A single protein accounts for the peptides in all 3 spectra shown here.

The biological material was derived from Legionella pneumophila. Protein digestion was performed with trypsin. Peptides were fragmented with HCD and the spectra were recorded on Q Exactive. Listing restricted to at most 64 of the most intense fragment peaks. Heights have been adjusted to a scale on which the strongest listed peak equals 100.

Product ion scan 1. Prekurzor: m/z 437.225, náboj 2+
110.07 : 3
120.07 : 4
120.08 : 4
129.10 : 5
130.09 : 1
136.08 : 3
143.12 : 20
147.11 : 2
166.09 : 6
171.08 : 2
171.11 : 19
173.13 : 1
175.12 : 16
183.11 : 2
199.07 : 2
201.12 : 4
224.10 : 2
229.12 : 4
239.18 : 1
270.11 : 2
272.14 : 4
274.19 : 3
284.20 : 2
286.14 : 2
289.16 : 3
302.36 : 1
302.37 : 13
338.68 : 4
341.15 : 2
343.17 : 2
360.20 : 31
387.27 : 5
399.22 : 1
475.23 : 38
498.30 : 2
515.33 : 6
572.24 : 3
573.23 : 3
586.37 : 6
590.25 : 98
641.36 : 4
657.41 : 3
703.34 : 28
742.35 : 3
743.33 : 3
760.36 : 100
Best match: LGIDDANR - 99%
Ion assignments: 143.12 [a2]; 171.11 [b2]; 175.12 [y1]; 201.12 [internal ID-CO]; 229.12 [internal ID]; 272.14 [y2-NH3]; 284.20 [b3]; 286.14 [internal GID]; 289.16 [y2]; 343.17 [y3-NH3]; 360.20 [y3]; 399.22 [b4]; 475.23 [y4]; 572.24 [y5-H2O]; 573.23 [y5-NH3]; 590.25 [y5]; 703.34 [y6]; 742.35 [y7-H2O]; 743.33 [y7-NH3]; 760.36 [y7]

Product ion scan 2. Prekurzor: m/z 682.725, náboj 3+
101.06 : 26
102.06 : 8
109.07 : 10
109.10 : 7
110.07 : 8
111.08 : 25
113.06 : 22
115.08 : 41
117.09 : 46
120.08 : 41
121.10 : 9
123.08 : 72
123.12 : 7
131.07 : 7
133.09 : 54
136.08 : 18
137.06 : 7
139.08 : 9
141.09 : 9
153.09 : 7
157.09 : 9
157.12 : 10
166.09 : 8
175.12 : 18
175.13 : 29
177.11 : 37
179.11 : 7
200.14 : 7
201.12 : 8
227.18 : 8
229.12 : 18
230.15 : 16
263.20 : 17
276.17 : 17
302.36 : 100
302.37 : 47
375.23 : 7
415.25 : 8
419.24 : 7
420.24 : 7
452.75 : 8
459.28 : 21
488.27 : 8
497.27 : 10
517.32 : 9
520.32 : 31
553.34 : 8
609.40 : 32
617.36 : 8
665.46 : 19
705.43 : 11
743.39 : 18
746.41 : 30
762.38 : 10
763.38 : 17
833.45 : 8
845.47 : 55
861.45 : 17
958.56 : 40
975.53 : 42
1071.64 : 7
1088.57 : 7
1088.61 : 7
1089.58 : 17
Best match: HLLGVPSEAALIVEELVTR - 99%
Ion assignments: 102.06 [Imm-E]; 110.07 [Imm-H]; 175.12 [y1]; 276.17 [y2]; 375.23 [y3]; 452.75 [b9²⁺]; 488.27 [b10²⁺]; 520.32 [b5]; 617.36 [y5]; 746.41 [y6]; 833.45 [b8]; 845.47 [y7]; 958.56 [y8]; 975.53 [b10]; 1071.64 [y9]; 1088.61 [b11]

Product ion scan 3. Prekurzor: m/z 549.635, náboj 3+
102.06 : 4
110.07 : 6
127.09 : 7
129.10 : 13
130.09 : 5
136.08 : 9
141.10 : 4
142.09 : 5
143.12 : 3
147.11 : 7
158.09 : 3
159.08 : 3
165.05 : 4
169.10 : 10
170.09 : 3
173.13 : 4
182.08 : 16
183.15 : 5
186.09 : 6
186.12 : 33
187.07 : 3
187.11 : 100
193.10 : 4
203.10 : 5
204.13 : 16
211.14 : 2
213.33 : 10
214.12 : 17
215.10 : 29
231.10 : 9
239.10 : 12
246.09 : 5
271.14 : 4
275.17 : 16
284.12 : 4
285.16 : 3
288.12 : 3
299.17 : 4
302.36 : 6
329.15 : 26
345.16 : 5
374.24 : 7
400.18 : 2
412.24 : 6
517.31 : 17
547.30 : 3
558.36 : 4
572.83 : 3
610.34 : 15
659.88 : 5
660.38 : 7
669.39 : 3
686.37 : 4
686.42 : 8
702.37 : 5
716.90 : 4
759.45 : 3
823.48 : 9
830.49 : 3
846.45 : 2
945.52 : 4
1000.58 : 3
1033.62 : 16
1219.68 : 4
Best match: DVNVGEPLHQAIVAGK - 99%
Ion assignments: 102.06 [Imm-E]; 110.07 [Imm-H]; 129.10 [y1-H2O]; 130.09 [y1-NH3]; 147.11 [y1]; 159.08 [internal GE-CO]; 183.15 [internal PL-CO]; 186.12 [y2-H2O]; 187.07 [internal GE]; 187.11 [a2]; 204.13 [y2]; 211.14 [internal PL]; 214.12 [internal VN]; 215.10 [b2]; 271.14 [internal NVG]; 275.17 [y3]; 284.12 [internal GEP]; 329.15 [b3]; 374.24 [y4]; 400.18 [internal NVGE]; 412.24 [y8²⁺]; 517.31 [y10²⁺]; 547.30 [internal PLHQA]; 558.36 [y6]; 572.83 [y11-H2O²⁺]; 610.34 [y12²⁺]; 659.88 [y13²⁺]; 660.38 [internal PLHQAI]; 669.39 [y7-NH3]; 686.42 [y7]; 716.90 [y14²⁺]; 823.48 [y8]; 1033.62 [y10]; 1219.68 [y12]

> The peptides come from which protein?
Dot/Icm T4SS effector AnkC/LegA12 (ankC, A0AAN5Q2U8).

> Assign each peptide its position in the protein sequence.
LGIDDANR (60-67), DVNVGEPLHQAIVAGK (82-97), HLLGVPSEAALIVEELVTR (365-383).

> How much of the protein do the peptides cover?
9% of the protein: 43 of 495 residues.